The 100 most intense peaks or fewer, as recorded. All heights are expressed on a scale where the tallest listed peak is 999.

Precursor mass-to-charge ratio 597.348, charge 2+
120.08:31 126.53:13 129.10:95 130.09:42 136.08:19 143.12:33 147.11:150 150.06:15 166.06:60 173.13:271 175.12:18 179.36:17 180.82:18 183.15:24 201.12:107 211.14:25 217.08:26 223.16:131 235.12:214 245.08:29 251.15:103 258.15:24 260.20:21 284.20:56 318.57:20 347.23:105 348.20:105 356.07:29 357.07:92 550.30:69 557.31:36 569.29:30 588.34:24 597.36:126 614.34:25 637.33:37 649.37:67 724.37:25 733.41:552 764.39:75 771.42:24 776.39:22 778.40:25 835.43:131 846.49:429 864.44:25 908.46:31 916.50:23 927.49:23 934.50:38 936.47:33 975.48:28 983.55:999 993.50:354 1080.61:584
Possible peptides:
1. IPHIGTLDSLK	99%
Chemical formula: C54H92N14O16; Theoretical neutral mass: 1192.6816 Da; Matched intensity: 70%; Bonds covered: 7 of 10; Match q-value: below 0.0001; Protein match: Nuclear RNA export factor 1 (LOC113495664, A0A7E5VQ76); Taxon: Trichoplusia ni; Order not shown by the fragments: G5-D8
Fragment annotation: 129.10 y1-H2O, 130.09 y1-NH3, 147.11 y1, 173.13 int SL-CO, 183.15 a2, 201.12 int SL, 211.14 b2, 223.16 int HI-CO, 235.12 int PH, 251.15 int HI, 260.20 y2, 347.23 y3, 348.20 b3, 588.34 p-H2O 2+, 733.41 y7, 846.49 y8, 934.50 b9, 983.55 y9, 1080.61 y10

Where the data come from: Species listed for the study: Spodoptera frugiperda and Trichoplusia ni. Experimental condition: strain: High Five; material: cells; extract: tryptic peptides, high pH reversed-phase prefractionated; method: MaxQuant Andromeda peak list, HCD FTMS. Protein digestion was performed with trypsin. These are deconvoluted peaks, so an ion of higher charge, the precursor included, can appear at its 1+ m/z.